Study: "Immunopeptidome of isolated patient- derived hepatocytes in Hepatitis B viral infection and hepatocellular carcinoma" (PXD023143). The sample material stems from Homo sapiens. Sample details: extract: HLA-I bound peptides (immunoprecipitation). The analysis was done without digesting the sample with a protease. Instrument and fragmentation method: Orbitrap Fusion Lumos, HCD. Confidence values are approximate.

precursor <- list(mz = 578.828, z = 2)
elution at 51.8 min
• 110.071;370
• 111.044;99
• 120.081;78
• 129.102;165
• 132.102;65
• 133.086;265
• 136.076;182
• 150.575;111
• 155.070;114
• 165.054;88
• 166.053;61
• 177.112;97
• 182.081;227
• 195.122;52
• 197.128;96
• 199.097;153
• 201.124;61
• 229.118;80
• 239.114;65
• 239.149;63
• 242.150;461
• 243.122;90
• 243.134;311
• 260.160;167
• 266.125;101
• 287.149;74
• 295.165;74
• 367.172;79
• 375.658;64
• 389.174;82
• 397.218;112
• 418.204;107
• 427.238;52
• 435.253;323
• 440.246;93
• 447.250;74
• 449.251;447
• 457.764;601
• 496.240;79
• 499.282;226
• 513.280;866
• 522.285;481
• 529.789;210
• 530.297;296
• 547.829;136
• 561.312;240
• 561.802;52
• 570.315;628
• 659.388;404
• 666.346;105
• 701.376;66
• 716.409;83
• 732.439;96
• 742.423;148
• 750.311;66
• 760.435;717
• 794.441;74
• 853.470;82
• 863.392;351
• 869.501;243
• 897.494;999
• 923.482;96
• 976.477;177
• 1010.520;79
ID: RIIFETHQI
Confidence: near certain, 99%
Lower-ranked matches: n/a
PTMs: none
Elemental formula: C53H85N15O14
Share of listed intensity explained: 50%
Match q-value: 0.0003
From protein: Receptor activity-modifying protein 2 (RAMP2, O60895)
Protein positions: 118-126
Organism: Homo sapiens
Neutral mass: 1155.641 Da
Order not fixed by the main ion series: R1-E5
Peak identities:
• 110.071;370 imm H
• 111.044;99 ?
• 120.081;78 imm F
• 129.102;165 ?
• 132.102;65 y1
• 133.086;265 ?
• 136.076;182 ?
• 150.575;111 ?
• 155.070;114 ?
• 165.054;88 ?
• 166.053;61 ?
• 177.112;97 ?
• 182.081;227 ?
• 195.122;52 ?
• 197.128;96 ?
• 199.097;153 ?
• 201.124;61 ?
• 229.118;80 ?
• 239.114;65 int(TH)
• 239.149;63 ?
• 242.150;461 y2-18
• 243.122;90 ?
• 243.134;311 y2-17
• 260.160;167 y2
• 266.125;101 int(HQ)
• 287.149;74 ?
• 295.165;74 ?
• 367.172;79 int(THQ)
• 375.658;64 ?
• 389.174;82 ?
• 397.218;112 y3
• 418.204;107 ?
• 427.238;52 ?
• 435.253;323 ?
• 440.246;93 b7-18^2
• 447.250;74 ?
• 449.251;447 b7^2
• 457.764;601 ?
• 496.240;79 ?
• 499.282;226 ?
• 513.280;866 b8^2
• 522.285;481 ?
• 529.789;210 ?
• 530.297;296 ?
• 547.829;136 ?
• 561.312;240 ?
• 561.802;52 ?
• 570.315;628 precursor-17^2
• 659.388;404 b5
• 666.346;105 ?
• 701.376;66 ?
• 716.409;83 ?
• 732.439;96 a6
• 742.423;148 b6-18
• 750.311;66 ?
• 760.435;717 b6
• 794.441;74 ?
• 853.470;82 ?
• 863.392;351 ?
• 869.501;243 a7
• 897.494;999 b7
• 923.482;96 ?
• 976.477;177 ?
• 1010.520;79 ?
Likely co-fragmented peptide: M(+15.99)SEERTLLY, 2+, precursor 579.28. Ions: y1 182.081, y2 295.165, b6 750.311, y6 794.441, b7 863.392, y7 923.482, b8 976.477, y8 1010.520